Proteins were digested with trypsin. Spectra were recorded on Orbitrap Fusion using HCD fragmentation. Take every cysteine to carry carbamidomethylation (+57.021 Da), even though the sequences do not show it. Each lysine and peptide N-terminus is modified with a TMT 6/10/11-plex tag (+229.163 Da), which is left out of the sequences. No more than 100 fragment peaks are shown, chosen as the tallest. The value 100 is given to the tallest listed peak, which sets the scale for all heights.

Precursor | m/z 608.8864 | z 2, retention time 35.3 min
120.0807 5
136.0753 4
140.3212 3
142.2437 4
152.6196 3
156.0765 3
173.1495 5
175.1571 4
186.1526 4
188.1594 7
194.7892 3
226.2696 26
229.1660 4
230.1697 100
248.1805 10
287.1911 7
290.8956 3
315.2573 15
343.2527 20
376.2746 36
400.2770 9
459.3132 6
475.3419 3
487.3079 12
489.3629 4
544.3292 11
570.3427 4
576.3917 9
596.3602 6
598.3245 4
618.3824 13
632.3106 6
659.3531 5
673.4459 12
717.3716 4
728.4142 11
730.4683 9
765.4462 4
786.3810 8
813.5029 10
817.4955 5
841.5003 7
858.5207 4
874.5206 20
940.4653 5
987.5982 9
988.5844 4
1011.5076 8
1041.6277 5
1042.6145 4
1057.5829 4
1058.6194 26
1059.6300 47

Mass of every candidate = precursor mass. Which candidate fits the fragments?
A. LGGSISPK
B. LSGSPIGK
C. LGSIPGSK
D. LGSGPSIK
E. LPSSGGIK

The answer is D, LGSGPSIK. Ion matches (b and y): 8 for A, 6 for B, 8 for C, 13 for D and 6 for E.

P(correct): 99%
Annotated peaks: 376.2746 -> y1 +K; 489.3629 -> y2 +I; 576.3917 -> y3 +S; 673.4459 -> y4 +P; 730.4683 -> y5 +G; 817.4955 -> y6 +S; 874.5206 -> y7 +G; 343.2527 -> b1 +L; 400.2770 -> b2 +G; 487.3079 -> b3 +S; 544.3292 -> b4 +G; 728.4142 -> b6 +PS; 841.5003 -> b7 +I; 315.2573 -> a1; 459.3132 -> a3; 813.5029 -> a7; 230.1697 -> whole tag